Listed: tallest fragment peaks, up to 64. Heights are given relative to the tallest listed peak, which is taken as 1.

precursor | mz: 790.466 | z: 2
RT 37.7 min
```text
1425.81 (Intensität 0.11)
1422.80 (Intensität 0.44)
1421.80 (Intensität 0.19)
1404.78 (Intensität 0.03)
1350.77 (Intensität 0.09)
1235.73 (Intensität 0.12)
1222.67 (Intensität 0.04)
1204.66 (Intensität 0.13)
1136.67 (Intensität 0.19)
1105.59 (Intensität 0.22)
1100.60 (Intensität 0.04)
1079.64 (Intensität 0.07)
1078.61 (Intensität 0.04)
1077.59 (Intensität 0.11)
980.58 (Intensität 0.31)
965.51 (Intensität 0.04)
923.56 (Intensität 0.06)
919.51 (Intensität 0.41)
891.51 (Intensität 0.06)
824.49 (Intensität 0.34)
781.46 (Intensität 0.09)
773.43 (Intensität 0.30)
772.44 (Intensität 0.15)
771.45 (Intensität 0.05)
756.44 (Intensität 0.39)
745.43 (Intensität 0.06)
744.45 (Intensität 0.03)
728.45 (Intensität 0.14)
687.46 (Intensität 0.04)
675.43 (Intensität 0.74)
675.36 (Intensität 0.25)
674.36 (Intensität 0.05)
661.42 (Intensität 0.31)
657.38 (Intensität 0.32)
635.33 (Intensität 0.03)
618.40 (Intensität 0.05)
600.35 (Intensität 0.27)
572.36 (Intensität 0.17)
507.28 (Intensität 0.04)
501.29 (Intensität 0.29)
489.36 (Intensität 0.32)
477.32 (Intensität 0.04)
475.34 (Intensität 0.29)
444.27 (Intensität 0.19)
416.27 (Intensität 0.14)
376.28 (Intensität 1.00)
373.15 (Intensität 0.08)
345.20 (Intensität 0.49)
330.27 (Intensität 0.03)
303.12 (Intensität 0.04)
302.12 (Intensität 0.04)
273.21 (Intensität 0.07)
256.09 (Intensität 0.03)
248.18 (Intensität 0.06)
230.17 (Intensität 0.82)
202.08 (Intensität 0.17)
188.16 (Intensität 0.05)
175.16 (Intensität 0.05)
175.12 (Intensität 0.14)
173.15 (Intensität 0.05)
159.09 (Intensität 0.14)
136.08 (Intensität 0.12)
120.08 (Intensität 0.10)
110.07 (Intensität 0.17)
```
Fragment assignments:
376.28  y1
475.34  y2
661.42  y3
824.49  y4
923.56  y5
980.58  y6
1079.64  y7
1136.67  y8
1235.73  y9
345.20  b1
444.27  b2
501.29  b3
600.35  b4
657.38  b5
756.44  b6
919.51  b7
1105.59  b8
1204.66  b9
416.27  a2
572.36  a4
728.45  a6
891.51  a7
1077.59  a8
781.46  prec-H2O^2
136.08  imm. Y
159.09  imm. W
230.17  whole tag
Possible identities:
#1 [TMT6plex]-DVGVGVYWVK[TMT6plex]	99%
Mods: a TMT 6/10/11-plex tag on the N-terminus and a TMT 6/10/11-plex tag on K10 | Molecular formula: C70[13C]8H120N14[15N]2O18 | Calculated mass: 1578.9176 Da | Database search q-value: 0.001 | From protein: Gliding motility-associated C-terminal domain-containing protein (EU348_17505, A0A411DRC3) | Precursor neutral mass: 1578.917 Da | Order taken from the database: none

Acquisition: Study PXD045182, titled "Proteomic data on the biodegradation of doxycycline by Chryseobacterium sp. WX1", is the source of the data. organism=Chryseobacterium sp. P567. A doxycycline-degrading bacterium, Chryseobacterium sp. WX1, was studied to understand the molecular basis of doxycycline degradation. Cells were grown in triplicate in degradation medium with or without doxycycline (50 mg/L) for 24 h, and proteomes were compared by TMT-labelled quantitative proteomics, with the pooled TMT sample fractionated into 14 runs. Sample conditions: strain: WX1; material: cells; time: 24 h; medium: doxycycline degradation medium. Proteins were cut into peptides with trypsin. Mass spectrometer Orbitrap Exploris 480, fragmentation HCD.